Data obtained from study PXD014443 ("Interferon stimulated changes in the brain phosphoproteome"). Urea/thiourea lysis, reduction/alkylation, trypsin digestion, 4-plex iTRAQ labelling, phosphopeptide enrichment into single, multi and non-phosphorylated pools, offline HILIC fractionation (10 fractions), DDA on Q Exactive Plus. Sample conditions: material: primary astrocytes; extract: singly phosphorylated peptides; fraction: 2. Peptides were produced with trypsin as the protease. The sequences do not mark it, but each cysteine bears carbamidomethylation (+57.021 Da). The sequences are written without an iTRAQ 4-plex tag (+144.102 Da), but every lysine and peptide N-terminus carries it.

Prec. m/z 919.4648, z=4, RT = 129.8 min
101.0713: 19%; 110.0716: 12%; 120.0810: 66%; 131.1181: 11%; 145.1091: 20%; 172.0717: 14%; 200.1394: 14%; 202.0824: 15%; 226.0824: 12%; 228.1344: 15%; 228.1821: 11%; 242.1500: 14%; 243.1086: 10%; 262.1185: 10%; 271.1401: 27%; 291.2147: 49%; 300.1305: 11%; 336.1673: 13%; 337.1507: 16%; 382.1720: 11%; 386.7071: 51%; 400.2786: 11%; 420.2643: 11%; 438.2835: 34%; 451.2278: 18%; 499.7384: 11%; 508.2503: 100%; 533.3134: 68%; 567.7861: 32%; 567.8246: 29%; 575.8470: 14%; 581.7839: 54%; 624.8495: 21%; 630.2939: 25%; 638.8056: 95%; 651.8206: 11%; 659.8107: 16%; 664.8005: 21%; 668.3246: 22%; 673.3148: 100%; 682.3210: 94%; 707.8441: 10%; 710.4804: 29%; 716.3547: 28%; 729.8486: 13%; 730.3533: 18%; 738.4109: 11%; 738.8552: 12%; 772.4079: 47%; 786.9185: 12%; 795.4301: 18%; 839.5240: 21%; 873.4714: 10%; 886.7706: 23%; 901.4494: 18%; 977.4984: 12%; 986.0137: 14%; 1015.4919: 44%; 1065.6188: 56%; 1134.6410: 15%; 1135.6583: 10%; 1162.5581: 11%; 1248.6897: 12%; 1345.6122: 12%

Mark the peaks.
291.21 y1 +K; 438.28 y2 +F; 710.48 y3 +K; 839.52 y4 +E; 420.26 y4^2+; 1065.62 y6 +PE; 533.31 y6^2+; 400.28 b2 +VR; 772.41 b5 +QED; 386.71 b5^2+; 901.45 b6 +E; 451.23 b6^2+; 1015.49 b7 +N; 508.25 b7^2+; 1162.56 b8 +F; 581.78 b8^2+; 638.81 b9^2+ +N; 682.32 b10^2+ +S; 1134.64 y7-H3PO4; 567.82 y7-H3PO4^2+; 1248.69 y8-H3PO4; 624.85 y8-H3PO4^2+; 738.41 y10-H3PO4^2+; 795.43 y11-H3PO4^2+; 873.47 y13-H3PO4^2+; 499.74 b7-NH3^2+; 630.29 b9-NH3^2+; 673.31 b10-H2O^2+; 730.35 b11-NH3^2+; 172.07 int(NG); 200.14 int(NL-CO); 202.08 int(NS); 228.13 int(NL); 242.15 int(LQ); 243.11 int(QN); 262.12 int(NF); 271.14 int(NGV); 300.13 int(QNG); 101.07 Imm-Q; 120.08 Imm-F; 145.11 intact tag

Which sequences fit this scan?
VRQEDENFNSLLQNGVNLNNS[+79.9663]PEEKFK (prob. 0.99)

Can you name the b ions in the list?
b2, b5, b6, b7, b8, b9 and b10.